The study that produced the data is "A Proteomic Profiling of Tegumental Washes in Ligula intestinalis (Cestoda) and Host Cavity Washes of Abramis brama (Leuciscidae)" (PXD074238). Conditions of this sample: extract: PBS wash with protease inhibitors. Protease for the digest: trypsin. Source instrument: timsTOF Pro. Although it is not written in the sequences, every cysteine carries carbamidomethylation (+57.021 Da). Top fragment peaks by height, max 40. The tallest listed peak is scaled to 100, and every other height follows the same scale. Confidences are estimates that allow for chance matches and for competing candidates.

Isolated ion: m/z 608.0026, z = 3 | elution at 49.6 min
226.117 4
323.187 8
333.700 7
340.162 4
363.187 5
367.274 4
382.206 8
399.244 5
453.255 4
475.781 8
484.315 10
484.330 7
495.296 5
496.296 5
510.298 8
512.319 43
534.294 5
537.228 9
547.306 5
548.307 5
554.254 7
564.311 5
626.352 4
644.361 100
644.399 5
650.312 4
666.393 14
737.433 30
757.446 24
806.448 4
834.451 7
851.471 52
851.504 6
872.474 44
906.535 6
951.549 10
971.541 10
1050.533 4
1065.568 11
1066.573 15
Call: no confident match
Observed mass: 1820.986 Da